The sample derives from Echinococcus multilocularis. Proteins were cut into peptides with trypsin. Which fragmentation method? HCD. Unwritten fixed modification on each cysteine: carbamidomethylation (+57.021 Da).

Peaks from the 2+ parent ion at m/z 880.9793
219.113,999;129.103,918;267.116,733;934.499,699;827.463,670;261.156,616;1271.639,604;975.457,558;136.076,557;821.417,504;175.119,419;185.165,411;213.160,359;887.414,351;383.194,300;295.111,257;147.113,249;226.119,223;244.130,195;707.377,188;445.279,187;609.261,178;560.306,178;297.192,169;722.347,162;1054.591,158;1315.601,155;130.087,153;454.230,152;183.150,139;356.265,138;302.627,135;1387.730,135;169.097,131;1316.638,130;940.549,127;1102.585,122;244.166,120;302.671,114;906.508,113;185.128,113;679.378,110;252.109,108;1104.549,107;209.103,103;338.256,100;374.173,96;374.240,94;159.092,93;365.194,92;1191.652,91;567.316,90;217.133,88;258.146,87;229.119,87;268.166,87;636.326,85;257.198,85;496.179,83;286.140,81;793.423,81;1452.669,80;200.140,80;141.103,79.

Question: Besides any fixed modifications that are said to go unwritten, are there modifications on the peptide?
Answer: No reportable modification.

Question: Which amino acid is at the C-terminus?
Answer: Lysine (K)

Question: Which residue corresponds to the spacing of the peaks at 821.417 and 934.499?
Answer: For a gap of 113.082, the match is leucine or isoleucine (L/I), with residue mass 113.084.

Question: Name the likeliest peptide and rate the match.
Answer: VILDEHNIPAVDAINK (confidence 99%)

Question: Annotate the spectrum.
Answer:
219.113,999 none;129.103,918 y1-H2O;267.116,733 none;934.499,699 b8;827.463,670 y8;261.156,616 y2;1271.639,604 none;975.457,558 none;136.076,557 none;821.417,504 b7;175.119,419 none;185.165,411 a2;213.160,359 b2;887.414,351 none;383.194,300 internal-PAVD;295.111,257 none;147.113,249 y1;226.119,223 none;244.130,195 y2-NH3;707.377,188 b6;445.279,187 y4;609.261,178 none;560.306,178 y5;297.192,169 none;722.347,162 none;1054.591,158 y10;1315.601,155 none;130.087,153 y1-NH3;454.230,152 internal-PAVDA;183.150,139 none;356.265,138 none;302.627,135 none;1387.730,135 b13;169.097,131 none;1316.638,130 none;940.549,127 y9;1102.585,122 b10;244.166,120 none;302.671,114 none;906.508,113 a8;185.128,113 none;679.378,110 a6;252.109,108 none;1104.549,107 none;209.103,103 none;338.256,100 none;374.173,96 none;374.240,94 y3;159.092,93 none;365.194,92 internal-HNI;1191.652,91 y11;567.316,90 internal-PAVDAI;217.133,88 none;258.146,87 none;229.119,87 none;268.166,87 internal-PAV;636.326,85 none;257.198,85 none;496.179,83 internal-DEHN;286.140,81 internal-AVD;793.423,81 a7;1452.669,80 none;200.140,80 none;141.103,79 none.